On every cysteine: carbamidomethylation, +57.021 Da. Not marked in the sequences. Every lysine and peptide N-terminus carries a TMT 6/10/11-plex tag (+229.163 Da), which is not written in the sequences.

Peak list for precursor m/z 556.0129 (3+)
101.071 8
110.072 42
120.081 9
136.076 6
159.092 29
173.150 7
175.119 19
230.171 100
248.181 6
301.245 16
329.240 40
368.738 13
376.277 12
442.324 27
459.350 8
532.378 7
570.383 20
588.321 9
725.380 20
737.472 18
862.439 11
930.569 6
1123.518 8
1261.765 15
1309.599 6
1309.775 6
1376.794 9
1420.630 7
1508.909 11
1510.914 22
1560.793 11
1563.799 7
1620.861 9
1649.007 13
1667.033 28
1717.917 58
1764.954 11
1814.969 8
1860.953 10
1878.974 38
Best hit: KDLDGFRK - probable
Elemental formula: C67[13C]12H131N16[15N]3O19; Theoretical neutral mass: 1665.0182 Da; Intensity explained: 21%; Bonds covered: 3 of 7; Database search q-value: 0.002; Source protein: UTP--glucose-1-phosphate uridylyltransferase (UGP2, Q16851); Residues: 53-60
Ion assignments:
230.171,whole tag
368.738,y4++
376.277,y1
120.081,F immonium
532.378,y2
930.569,b4

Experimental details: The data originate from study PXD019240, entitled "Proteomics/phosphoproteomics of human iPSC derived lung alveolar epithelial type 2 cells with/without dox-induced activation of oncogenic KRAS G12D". The specimen is from Homo sapiens. The sample: strain: iPSC line with NKX2-1 GFP and SFTPC tdTomato reporters; material: iPSC-derived alveolar epithelial type 2 cells; genotype: doxycycline-inducible KRAS G12D in AAVS1; extract: whole proteome; tmt mix: doxycycline vs vehicle. Digestion protease: trypsin. Instrument | Q Exactive HF-X. Multiply charged fragments may be listed at their singly charged m/z, since the data were charge-deconvoluted.